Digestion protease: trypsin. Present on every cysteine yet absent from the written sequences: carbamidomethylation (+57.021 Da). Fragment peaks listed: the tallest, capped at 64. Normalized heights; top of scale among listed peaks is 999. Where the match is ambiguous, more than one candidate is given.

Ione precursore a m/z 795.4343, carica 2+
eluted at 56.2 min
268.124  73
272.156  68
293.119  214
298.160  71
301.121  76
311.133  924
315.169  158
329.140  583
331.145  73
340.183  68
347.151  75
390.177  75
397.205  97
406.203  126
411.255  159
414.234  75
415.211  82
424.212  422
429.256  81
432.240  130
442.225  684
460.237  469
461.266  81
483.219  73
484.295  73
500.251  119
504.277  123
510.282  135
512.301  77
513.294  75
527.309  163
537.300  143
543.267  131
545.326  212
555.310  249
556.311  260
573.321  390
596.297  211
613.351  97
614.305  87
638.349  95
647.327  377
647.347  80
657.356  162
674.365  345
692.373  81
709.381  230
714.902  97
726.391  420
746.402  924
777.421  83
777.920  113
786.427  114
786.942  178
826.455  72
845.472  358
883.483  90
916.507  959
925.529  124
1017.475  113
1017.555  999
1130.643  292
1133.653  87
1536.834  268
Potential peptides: {"GSTTILTAVVEGNVTK": "99%"}
PTMs: none; Calculated monoisotopic mass: 1588.8672 Da; Mass error: -8.3 ppm; Bond coverage: 8 of 15; Specificity: one end was not made by the enzyme
Fragment matches:
| m/z | ion |
|---|---|
| 329.14 | b4-H2O |
| 347.15 | b4 |
| 414.23 | y8-H2O 2+ |
| 432.24 | a5 |
| 442.23 | b5-H2O |
| 460.24 | b5 |
| 461.27 | y4 |
| 545.33 | a6 |
| 555.31 | b6-H2O |
| 573.32 | b6 |
| 613.35 | y12-H2O 2+ |
| 647.33 | y6 |
| 674.37 | b7 |
| 714.90 | y14-NH3 2+ |
| 746.40 | y7 |
| 786.43 | prec-H2O 2+ |
| 786.94 | prec-NH3 2+ |
| 826.46 | b9-H2O |
| 845.47 | y8 |
| 916.51 | y9 |
| 925.53 | b10-H2O |
| 1017.56 | y10 |
| 1130.64 | y11 |